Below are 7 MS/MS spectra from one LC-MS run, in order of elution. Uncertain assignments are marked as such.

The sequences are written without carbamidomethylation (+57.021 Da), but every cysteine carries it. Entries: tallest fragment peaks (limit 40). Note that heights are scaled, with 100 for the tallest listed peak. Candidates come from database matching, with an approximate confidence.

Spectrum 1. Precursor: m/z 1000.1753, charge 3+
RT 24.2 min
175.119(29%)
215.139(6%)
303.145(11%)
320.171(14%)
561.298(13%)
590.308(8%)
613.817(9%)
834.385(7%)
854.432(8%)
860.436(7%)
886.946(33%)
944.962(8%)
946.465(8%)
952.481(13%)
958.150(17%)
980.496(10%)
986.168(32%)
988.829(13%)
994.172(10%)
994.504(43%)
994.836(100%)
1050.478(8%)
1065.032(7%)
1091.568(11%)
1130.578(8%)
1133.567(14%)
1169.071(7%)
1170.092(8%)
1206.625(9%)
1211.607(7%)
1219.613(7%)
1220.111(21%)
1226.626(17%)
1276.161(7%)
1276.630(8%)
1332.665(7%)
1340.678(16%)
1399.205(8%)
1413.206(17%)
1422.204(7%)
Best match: YRQLTAHLQDVNRELTNQQEASVER, fairly confident
Mass error: +0.8 ppm; Share of listed intensity explained: 56%; Protein match: Dynactin subunit 1 (DCTN1, Q14203); Residues: 520-544; Neutral mass: 2997.504 Da
Marked peaks: y1 at 175.119 | b2-NH3 at 303.145 | b2 at 320.171 | y5 at 561.298 | b10 2+ at 613.817 | b14-NH3 2+ at 854.432 | y15 2+ at 886.946 | y8 at 946.465 | prec-H2O 3+ at 994.172 | prec-NH3 3+ at 994.504 | prec-NH3 3+ M+1 at 994.836 | y18 2+ at 1065.032 | y19 2+ at 1133.567 | y20 2+ at 1169.071 | b20 2+ at 1219.613 | b10 at 1226.626

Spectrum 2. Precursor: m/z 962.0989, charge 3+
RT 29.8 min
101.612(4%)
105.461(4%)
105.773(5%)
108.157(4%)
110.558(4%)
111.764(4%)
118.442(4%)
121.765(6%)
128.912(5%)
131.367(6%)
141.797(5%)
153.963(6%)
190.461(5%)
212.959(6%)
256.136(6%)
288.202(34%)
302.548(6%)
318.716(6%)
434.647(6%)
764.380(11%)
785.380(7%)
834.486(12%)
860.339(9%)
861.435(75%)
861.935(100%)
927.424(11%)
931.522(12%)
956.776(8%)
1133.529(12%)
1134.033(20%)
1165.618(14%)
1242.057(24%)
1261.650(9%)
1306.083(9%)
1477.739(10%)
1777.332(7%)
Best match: ICQGCPHRYECEESFTTLNVDIR, fairly confident
Mass error: +0.4 ppm; Share of listed intensity explained: 28%; Neutral mass: 2883.275 Da
Marked peaks: y2 at 288.202 | b13 2+ at 860.339 | y8 at 931.522 | y18 2+ at 1133.529 | y18 2+ M+1 at 1134.033 | y10 at 1165.618 | y20 2+ at 1242.057 | y21 2+ at 1306.083

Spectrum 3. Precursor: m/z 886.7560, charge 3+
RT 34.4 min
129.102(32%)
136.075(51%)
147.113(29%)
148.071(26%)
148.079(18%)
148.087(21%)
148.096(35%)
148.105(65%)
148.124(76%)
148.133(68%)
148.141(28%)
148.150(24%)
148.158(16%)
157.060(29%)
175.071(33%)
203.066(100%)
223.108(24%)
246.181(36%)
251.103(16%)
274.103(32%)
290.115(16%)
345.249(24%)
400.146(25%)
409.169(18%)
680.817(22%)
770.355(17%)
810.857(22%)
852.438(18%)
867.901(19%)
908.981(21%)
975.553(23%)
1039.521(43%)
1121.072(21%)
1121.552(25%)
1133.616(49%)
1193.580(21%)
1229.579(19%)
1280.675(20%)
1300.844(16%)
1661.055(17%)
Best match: SDAGSYTCIATNHFGTASSTGNLVVK, fairly confident
Mass error: +2.6 ppm; Share of listed intensity explained: 49%; Protein match: Contactin-4 (CNTN4, Q8IWV2); Residues: 470-495; Neutral mass: 2657.246 Da
Marked peaks: y1-H2O at 129.102 | immonium Y at 136.075 | y1 at 147.113 | a2 at 175.071 | b2 at 203.066 | internal SY-CO at 223.108 | y2 at 246.181 | internal SY at 251.103 | b3 at 274.103 | y3 at 345.249 | b5-H2O at 400.146 | internal GSYT at 409.169 | y17 2+ at 852.438 | y18 2+ at 908.981 | y10 at 975.553 | y20 2+ at 1039.521 | y12 at 1133.616 | y13 at 1280.675

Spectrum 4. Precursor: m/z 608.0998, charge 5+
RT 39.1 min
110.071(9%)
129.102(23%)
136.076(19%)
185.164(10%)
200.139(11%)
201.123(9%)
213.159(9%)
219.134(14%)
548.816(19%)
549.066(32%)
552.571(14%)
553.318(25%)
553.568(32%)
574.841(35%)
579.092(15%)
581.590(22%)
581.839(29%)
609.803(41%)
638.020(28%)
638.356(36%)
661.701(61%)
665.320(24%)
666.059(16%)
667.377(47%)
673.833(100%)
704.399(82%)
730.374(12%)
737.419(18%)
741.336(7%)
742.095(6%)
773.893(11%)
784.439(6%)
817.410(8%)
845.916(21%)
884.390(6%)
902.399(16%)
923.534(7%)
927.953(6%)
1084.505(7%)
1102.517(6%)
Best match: KHEALMSDLSAYGSSIQALREQAQSCR, tentative
Neutral mass: 3035.463 Da
Marked peaks: immonium H at 110.071 | immonium Y at 136.076 | y10 2+ at 609.803 | b12-NH3 2+ at 665.320 | b12 2+ at 673.833 | y12 2+ at 730.374 | y13 2+ at 773.893 | y14 2+ at 817.410 | b16 2+ at 845.916

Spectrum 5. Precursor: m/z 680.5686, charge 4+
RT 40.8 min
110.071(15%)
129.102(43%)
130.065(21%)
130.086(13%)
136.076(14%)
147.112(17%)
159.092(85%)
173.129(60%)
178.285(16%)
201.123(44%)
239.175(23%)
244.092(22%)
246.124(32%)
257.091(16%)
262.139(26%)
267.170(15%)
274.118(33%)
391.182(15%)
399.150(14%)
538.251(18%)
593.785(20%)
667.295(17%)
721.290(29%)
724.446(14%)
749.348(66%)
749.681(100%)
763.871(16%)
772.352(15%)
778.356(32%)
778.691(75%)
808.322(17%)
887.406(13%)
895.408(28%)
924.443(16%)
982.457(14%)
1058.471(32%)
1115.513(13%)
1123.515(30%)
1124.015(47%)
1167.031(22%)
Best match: VSWSPAEDHNAPIEKYDIEFEDK, fairly confident
Mass error: +0.1 ppm; Share of listed intensity explained: 31%; Protein match: Neural cell adhesion molecule L1 (L1CAM, P32004); Residues: 633-655; Neutral mass: 2718.245 Da
Marked peaks: immonium H at 110.071 | y1-H2O at 129.102 | y1-NH3 at 130.086 | immonium Y at 136.076 | y1 at 147.112 | immonium W at 159.092 | y2 at 262.139 | y3 at 391.182 | y4 at 538.251 | y9 2+ at 593.785 | y5 at 667.295 | y7 at 895.408 | y15 2+ at 924.443 | y8 at 1058.471

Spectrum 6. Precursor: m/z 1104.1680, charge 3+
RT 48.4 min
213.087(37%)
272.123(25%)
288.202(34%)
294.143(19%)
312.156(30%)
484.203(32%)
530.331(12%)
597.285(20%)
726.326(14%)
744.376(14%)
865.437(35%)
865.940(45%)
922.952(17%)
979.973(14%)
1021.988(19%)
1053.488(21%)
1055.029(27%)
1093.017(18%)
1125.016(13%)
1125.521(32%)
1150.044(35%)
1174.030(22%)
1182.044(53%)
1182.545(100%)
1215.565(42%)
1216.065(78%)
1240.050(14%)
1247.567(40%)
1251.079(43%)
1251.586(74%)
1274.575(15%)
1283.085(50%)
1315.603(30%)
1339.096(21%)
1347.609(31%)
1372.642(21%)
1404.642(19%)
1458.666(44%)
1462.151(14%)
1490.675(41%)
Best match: ETVGDLEAM(+15.99)NEM(+15.99)NDELQENARETELELR, fairly confident
Mass error: +6.3 ppm; Share of listed intensity explained: 28%; Protein match: Dynactin subunit 1 (DCTN1, Q14203); Residues: 459-486; Neutral mass: 3309.482 Da
Marked peaks: b2-H2O at 213.087 | internal VGD at 272.123 | y2 at 288.202 | b3-H2O at 312.156 | b5-H2O at 484.203 | y4 at 530.331 | b6-H2O at 597.285 | b7-H2O at 726.326 | y12 2+ at 744.376 | y14 2+ at 865.437 | y14 2+ M+1 at 865.940 | y15 2+ at 922.952 | y16 2+ at 979.973 | y17 2+ at 1053.488

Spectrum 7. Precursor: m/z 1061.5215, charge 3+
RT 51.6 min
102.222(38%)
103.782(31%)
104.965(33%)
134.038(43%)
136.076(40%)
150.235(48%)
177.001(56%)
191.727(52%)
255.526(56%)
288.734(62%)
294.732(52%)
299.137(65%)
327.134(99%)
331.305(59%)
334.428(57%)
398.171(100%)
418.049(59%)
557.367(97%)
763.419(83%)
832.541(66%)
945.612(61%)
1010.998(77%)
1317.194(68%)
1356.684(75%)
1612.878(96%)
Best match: YYAVNFPM(+15.99)RDGIDDESYGQIFKPIISK, tentative
Neutral mass: 3181.543 Da
Marked peaks: immonium Y at 136.076 | a2 at 299.137 | b2 at 327.134 | b3 at 398.171 | y5 at 557.367 | y8 at 945.612

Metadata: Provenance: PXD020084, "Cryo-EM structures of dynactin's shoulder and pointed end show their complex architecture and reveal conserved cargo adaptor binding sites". The sample is from Homo sapiens. Proteins were cut into peptides with trypsin. Measurements were performed with Orbitrap Fusion Lumos as the instrument.